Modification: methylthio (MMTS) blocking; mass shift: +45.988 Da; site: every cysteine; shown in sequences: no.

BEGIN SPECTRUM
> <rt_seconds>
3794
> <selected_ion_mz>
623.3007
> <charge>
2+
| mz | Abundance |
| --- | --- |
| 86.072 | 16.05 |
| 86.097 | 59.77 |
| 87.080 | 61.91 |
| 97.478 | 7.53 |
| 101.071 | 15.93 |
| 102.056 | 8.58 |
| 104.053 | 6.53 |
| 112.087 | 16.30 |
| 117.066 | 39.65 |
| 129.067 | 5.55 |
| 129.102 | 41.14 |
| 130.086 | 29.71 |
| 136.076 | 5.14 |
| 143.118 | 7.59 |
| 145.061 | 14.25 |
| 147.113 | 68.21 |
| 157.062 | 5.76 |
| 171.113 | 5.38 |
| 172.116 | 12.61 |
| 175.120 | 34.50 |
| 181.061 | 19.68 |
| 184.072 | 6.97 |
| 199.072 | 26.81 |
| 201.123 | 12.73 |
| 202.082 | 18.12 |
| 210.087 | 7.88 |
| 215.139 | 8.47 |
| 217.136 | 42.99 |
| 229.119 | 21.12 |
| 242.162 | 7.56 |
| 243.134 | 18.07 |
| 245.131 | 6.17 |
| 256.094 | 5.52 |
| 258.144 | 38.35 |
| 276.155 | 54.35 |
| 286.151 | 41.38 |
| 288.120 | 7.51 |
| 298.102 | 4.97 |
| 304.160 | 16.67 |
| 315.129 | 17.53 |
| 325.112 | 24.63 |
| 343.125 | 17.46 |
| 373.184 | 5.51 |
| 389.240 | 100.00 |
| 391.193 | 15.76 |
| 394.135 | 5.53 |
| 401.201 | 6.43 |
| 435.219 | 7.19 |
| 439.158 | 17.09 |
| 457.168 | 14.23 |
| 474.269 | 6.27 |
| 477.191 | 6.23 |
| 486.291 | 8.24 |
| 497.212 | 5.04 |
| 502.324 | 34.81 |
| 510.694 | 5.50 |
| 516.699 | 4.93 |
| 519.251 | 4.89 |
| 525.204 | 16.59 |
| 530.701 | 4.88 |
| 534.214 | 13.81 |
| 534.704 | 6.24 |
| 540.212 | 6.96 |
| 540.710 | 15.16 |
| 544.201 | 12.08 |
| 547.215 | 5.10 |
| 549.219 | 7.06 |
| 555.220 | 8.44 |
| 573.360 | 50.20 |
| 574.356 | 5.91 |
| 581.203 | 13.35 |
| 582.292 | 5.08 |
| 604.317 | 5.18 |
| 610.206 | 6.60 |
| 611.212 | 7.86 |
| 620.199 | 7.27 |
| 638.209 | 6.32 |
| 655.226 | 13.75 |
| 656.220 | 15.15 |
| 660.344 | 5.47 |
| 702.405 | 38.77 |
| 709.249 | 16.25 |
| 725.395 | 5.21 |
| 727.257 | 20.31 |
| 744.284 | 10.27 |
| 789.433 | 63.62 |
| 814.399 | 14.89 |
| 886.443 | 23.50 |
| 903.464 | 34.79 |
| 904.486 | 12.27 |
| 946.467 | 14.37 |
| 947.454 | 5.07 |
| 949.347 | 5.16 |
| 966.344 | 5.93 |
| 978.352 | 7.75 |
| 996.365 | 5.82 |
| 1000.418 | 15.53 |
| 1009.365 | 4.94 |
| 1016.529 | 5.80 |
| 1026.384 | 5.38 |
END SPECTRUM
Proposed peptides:
#1 (pyro)-QSGSNSEAILEK (0.99)
Theoretical neutral mass: 1244.5885 Da; Precursor error: -1.3 ppm; Intensity explained: 56%; Bonds covered: 10 of 11; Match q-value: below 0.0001; Protein's organism: Saccharomyces cerevisiae; Neutral mass: 1244.587 Da; Residues the ladder does not order: Q1-S2
Marked peaks: y1 at 147.113; y2 at 276.155; y3 at 389.240; y4 at 502.324; y5 at 573.360; y6 at 702.405; y7 at 789.433; b2 at 199.072; b3 at 256.094; b4 at 343.125; b5 at 457.168; b6 at 544.201; b8 at 744.284; y1-H2O at 129.102; y1-NH3 at 130.086; y2-H2O at 258.144; b2-H2O at 181.061; b4-H2O at 325.112; b5-H2O at 439.158; b7-H2O at 655.226; b7-NH3 at 656.220; b8-NH3 at 727.257; a4 at 315.129; int SG-CO at 117.066; int SG at 145.061; int SN-H2O at 184.072; int SN at 202.082; int LE-CO at 215.139; int LE at 243.134; int SEA at 288.120; int SEAI at 401.201; immonium L/I at 86.097; immonium Q at 101.071; immonium E at 102.056

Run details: Species of origin: Saccharomyces cerevisiae. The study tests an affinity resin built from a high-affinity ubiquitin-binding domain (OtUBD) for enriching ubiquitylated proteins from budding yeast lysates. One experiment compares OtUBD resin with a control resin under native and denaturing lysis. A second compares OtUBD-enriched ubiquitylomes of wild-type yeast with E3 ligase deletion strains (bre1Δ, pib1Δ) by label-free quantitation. The peptides come from proteins digested with trypsin. Measurements were performed with Q Exactive as the instrument.